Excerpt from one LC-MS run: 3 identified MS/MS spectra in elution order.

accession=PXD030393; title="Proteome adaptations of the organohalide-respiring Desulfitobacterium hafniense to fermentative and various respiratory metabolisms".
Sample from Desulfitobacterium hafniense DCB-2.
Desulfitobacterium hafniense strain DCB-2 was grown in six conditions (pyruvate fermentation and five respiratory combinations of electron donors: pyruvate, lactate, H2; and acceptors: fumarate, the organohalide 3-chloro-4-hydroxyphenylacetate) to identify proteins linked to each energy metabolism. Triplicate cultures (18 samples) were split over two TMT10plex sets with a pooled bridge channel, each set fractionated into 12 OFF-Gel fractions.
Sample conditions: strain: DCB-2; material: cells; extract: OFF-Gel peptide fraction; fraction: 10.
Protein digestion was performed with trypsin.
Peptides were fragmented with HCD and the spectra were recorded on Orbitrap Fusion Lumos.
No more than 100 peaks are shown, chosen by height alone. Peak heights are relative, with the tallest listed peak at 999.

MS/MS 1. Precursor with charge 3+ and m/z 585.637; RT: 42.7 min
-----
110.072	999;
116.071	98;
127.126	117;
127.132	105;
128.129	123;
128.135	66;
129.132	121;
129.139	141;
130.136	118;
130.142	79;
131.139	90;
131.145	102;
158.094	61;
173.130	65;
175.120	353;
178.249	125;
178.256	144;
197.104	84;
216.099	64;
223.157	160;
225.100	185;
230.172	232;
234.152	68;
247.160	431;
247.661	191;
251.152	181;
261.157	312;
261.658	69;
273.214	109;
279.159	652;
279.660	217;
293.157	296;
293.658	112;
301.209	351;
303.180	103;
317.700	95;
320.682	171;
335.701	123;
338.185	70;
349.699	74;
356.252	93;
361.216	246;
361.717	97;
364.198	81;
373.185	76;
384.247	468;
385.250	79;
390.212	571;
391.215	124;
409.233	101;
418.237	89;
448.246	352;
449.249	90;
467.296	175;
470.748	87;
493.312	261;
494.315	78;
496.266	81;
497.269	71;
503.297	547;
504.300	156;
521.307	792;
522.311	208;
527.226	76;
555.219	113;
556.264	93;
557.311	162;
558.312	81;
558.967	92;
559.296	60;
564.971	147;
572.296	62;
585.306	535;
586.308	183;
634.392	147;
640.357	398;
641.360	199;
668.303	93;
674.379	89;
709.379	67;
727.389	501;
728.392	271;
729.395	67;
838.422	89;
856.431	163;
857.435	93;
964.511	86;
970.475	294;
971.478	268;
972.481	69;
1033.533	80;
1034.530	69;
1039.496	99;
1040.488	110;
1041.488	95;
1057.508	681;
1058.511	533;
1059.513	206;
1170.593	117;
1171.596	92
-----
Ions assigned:
175.120 → y1 +R
303.180 → y2 +Q
390.212 → y3 +S
503.297 → y4 +I
640.357 → y5 +H
320.682 → y5 2+
727.389 → y6 +S
364.198 → y6 2+
856.431 → y7 +E
970.475 → y8 +N
1057.508 → y9 +S
1170.593 → y10 +L
301.209 → b1 +(tmt)-A
448.246 → b2 +M(ox)
293.157 → b3 2+ +H
349.699 → b4 2+ +L
158.094 → y1-NH3
373.185 → y3-NH3
709.379 → y6-H2O
838.422 → y7-H2O
1039.496 → y9-H2O
1040.488 → y9-NH3
384.247 → b2-CH4SO
521.307 → b3-CH4SO
634.392 → b4-CH4SO
964.511 → b7-CH4SO
273.214 → a1
557.311 → a3
197.104 → int SH-CO
216.099 → int SQ
223.157 → int HL-CO
225.100 → int SH
251.152 → int HL
338.185 → int HLS
110.072 → Imm-H
230.172 → intact tag
127.126 → reporter ion
127.132 → reporter ion
128.129 → reporter ion
128.135 → reporter ion
129.132 → reporter ion
129.139 → reporter ion
130.136 → reporter ion
130.142 → reporter ion
131.139 → reporter ion
131.145 → reporter ion
293.658 → b3 2+ M+1
385.250 → b2-CH4SO M+1
391.215 → y3 M+1
449.249 → b2 M+1
504.300 → y4 M+1
522.311 → b3-CH4SO M+1
558.312 → a3 M+1
641.360 → y5 M+1
728.392 → y6 M+1
729.395 → y6 M+2
857.435 → y7 M+1
971.478 → y8 M+1
972.481 → y8 M+2
1041.488 → y9-NH3 M+1
1058.511 → y9 M+1
1059.513 → y9 M+2
1171.596 → y10 M+1
Interpretation: (tmt)-AM(ox)HLSNESHISQR
Certainty: 0.99
Alternatives: n/a
Formula: C69[13C]4H120N23[15N]O24S
Monoisotopic mass: 1753.8733 Da
Measured neutral mass: 1753.889 Da

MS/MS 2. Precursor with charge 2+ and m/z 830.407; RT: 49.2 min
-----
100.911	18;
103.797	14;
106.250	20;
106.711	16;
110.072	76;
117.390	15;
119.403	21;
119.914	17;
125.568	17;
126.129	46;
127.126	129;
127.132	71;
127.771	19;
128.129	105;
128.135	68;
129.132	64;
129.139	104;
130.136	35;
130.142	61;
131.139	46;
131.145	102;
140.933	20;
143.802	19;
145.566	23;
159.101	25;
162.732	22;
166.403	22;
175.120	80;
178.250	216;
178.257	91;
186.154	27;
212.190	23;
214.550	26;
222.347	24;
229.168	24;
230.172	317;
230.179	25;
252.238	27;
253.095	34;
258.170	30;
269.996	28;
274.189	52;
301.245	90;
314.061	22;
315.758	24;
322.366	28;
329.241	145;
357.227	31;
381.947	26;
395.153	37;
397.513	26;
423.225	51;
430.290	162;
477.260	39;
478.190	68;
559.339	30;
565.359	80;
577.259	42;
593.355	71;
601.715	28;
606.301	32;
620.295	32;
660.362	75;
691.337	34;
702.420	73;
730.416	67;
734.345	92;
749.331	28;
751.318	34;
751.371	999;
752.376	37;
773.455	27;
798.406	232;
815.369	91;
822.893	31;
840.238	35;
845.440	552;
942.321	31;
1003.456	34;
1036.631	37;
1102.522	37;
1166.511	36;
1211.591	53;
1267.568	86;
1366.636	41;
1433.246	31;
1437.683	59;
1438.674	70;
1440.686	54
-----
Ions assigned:
175.120 → y1 +R
274.189 → y2 +V
815.369 → y6
329.241 → b1 +(tmt)-V
430.290 → b2 +T
593.355 → b3 +Y
730.416 → b4 +H
845.440 → b5 +D
423.225 → b5 2+
1102.522 → b7 +PC(cam)
620.295 → b8 2+ +H
357.227 → y3-CH4SO
751.371 → y6-CH4SO
1003.456 → y8-CH4SO
1267.568 → y10-CH4SO
734.345 → b10-H2O 2+
301.245 → a1
565.359 → a3
702.420 → a4
798.406 → precursor-CH4SO 2+
395.153 → int PC(cam)H
110.072 → Imm-H
230.172 → intact tag
126.129 → reporter ion
127.126 → reporter ion
127.132 → reporter ion
128.129 → reporter ion
128.135 → reporter ion
129.132 → reporter ion
129.139 → reporter ion
130.136 → reporter ion
130.142 → reporter ion
131.139 → reporter ion
131.145 → reporter ion
752.376 → y6-CH4SO M+1
Interpretation: (tmt)-VTYHDPC(cam)HM(ox)VR
Certainty: 0.99
Alternatives: n/a
Formula: C68[13C]4H111N20[15N]O20S2
Monoisotopic mass: 1658.7860 Da
Measured neutral mass: 1658.799 Da

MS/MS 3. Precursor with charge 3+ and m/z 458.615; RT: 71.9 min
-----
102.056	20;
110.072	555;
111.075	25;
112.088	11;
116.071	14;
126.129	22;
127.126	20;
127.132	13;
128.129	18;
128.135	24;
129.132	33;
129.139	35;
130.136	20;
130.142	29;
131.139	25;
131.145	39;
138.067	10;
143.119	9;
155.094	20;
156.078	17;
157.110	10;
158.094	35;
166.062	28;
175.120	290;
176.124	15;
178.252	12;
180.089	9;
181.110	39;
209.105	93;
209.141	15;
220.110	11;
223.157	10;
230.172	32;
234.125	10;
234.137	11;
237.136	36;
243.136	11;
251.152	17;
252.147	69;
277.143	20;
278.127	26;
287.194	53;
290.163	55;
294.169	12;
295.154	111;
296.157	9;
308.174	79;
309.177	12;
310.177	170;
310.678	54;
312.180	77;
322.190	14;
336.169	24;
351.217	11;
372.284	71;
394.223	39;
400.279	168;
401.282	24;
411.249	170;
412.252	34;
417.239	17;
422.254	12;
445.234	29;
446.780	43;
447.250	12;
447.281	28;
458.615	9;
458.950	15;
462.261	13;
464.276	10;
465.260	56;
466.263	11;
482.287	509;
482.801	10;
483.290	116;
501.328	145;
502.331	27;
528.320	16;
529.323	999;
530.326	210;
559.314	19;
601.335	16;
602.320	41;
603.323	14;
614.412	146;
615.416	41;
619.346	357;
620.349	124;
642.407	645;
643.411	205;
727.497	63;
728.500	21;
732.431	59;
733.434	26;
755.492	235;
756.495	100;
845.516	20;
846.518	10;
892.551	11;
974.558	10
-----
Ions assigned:
175.120 → y1 +R
312.180 → y2 +H
411.249 → y3 +V
482.287 → y4 +A
619.346 → y5 +H
310.177 → y5 2+
732.431 → y6 +I
845.516 → y7 +L
974.558 → y8 +E
287.194 → b1 +(tmt)-G
400.279 → b2 +L
529.323 → b3 +E
642.407 → b4 +L
755.492 → b5 +I
892.551 → b6 +H
446.780 → b6 2+
157.110 → y1-H2O
158.094 → y1-NH3
294.169 → y2-H2O
295.154 → y2-NH3
394.223 → y3-NH3
464.276 → y4-H2O
465.260 → y4-NH3
602.320 → y5-NH3
372.284 → a2
501.328 → a3
614.412 → a4
727.497 → a5
458.615 → precursor 3+
181.110 → int HA-CO
209.105 → int HA
209.141 → int VH-CO
223.157 → int IH-CO
237.136 → int VH
243.136 → int LE
251.152 → int IH
308.174 → int HAV
322.190 → int IHA
445.234 → int HAVH
102.056 → Imm-E
110.072 → Imm-H
112.088 → Imm-R-NH3
230.172 → intact tag
126.129 → reporter ion
127.126 → reporter ion
127.132 → reporter ion
128.129 → reporter ion
128.135 → reporter ion
129.132 → reporter ion
129.139 → reporter ion
130.136 → reporter ion
130.142 → reporter ion
131.139 → reporter ion
131.145 → reporter ion
111.075 → Imm-H M+1
176.124 → y1 M+1
296.157 → y2-NH3 M+1
309.177 → int HAV M+1
310.678 → y5 2+ M+1
401.282 → b2 M+1
412.252 → y3 M+1
447.281 → b6 2+ M+1
458.950 → precursor 3+ M+1
466.263 → y4-NH3 M+1
483.290 → y4 M+1
502.331 → a3 M+1
530.326 → b3 M+1
603.323 → y5-NH3 M+1
615.416 → a4 M+1
620.349 → y5 M+1
643.411 → b4 M+1
728.500 → a5 M+1
733.434 → y6 M+1
756.495 → b5 M+1
846.518 → y7 M+1
Interpretation: (tmt)-GLELIHAVHR
Certainty: 0.99
Alternatives: n/a
Formula: C59[13C]4H105N18[15N]O15
Monoisotopic mass: 1372.8142 Da
Measured neutral mass: 1372.823 Da